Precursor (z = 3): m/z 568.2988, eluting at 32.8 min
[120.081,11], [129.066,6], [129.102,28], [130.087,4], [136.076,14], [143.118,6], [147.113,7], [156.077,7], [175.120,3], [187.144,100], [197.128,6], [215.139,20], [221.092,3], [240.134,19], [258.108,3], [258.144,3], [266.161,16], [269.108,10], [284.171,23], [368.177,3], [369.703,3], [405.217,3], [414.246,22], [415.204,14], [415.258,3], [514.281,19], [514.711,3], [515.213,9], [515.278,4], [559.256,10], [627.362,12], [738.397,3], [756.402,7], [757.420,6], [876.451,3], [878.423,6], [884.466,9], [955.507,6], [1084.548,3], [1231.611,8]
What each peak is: immonium F (120.081), internal AG (129.066), y1-H2O (129.102), y1-NH3 (130.087), y1 (147.113), a2 (187.144), b2-H2O (197.128), b2 (215.139), internal EK-H2O (240.134), internal EAG (258.108), internal EK (258.144), y2-H2O (266.161), internal MH (269.108), y2 (284.171), internal VMH (368.177), y6-H2O^2+ (369.703), y7-H2O^2+ (405.217), y4 (514.281), y5 (627.362), y6-H2O (738.397), y6 (756.402), b8 (876.451), y8 (884.466), y9 (955.507), y10 (1084.548), y11 (1231.611)
Peptide call: TIEKFEAGAEIVMHK, probability 99%
Modified residues: none
Formula: C76H123N19O23S
Precursor mass error: -0.8 ppm
Matched intensity: 75%
Cleavages seen: 11 of 14
Organism: Caulobacter vibrioides
Stretches of unproven order: T1-I2, E3-K4, V12-M13

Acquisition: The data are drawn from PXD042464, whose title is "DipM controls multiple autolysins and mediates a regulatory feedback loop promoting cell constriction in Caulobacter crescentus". Taxon: Caulobacter vibrioides. Recorded for this sample: strain: NA1000 derivative; material: cells; extract: anti-FLAG co-immunoprecipitation after formaldehyde crosslinking. Protease for the digest: trypsin. The spectra come from Q Exactive Plus, and fragmentation was by HCD.